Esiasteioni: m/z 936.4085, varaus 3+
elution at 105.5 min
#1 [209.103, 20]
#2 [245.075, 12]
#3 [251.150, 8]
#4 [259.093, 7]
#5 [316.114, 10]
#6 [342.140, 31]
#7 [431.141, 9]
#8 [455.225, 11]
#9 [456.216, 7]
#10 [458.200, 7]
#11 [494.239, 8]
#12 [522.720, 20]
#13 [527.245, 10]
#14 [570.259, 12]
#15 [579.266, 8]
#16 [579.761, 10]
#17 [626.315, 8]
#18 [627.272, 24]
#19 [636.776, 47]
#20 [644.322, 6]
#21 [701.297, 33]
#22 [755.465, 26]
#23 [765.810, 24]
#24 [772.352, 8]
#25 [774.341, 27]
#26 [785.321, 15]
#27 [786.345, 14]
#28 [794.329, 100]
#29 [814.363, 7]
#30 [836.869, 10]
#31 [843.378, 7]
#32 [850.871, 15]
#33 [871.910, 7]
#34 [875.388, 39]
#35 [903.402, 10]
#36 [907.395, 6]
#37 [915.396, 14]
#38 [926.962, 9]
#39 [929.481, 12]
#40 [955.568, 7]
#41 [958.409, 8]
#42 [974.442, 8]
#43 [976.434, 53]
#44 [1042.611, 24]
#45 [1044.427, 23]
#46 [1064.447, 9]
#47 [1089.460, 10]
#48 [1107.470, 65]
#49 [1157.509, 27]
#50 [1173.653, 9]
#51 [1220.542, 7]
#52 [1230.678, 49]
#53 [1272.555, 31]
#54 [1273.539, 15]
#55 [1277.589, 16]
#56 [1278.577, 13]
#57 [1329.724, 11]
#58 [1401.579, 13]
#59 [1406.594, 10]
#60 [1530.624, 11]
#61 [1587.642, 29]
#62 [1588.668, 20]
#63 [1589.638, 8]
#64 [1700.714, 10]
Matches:
1. AHERYEEELDEEGIMTTFGDLHAD (99%)
Modifications: none | Calculated mass: 2806.2028 Da | Taxon: Bacillus atrophaeus
Fragment ions: y3 +HAD (342.140), y4 +L (455.225), y5 +D (570.259), y6 +G (627.272), y7 +F (774.341), y8 +T (875.388), y9 +T (976.434), y10 +M (1107.470), y11 +I (1220.542), y12 +G (1277.589), b2 +AH (209.103), b4 +ER (494.239), b6 +YE (786.345), b7 +E (915.396), b7²⁺ (458.200), b8 +E (1044.427), b8²⁺ (522.720), b9 +L (1157.509), b9²⁺ (579.266), b10 +D (1272.555), b10²⁺ (636.776), b11 +E (1401.579), b11²⁺ (701.297), b12 +E (1530.624), b12²⁺ (765.810), b13 +G (1587.642), b13²⁺ (794.329), b14 +I (1700.714), b14²⁺ (850.871), y9-H2O (958.409), y10-H2O (1089.460), b13-H2O²⁺ (785.321), b15-H2O²⁺ (907.395), int. DE (245.075), int. LH (251.150), int. EE (259.093), int. EEG (316.114), int. DEEG (431.141)

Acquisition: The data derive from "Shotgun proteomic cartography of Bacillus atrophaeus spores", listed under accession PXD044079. Organism of origin: Bacillus atrophaeus ATCC 9372. Sample details: strain: ATCC 9372; material: spores; extract: SDS-PAGE single band, trypsin digest. The digestion used trypsin. Instrument | Q Exactive HF.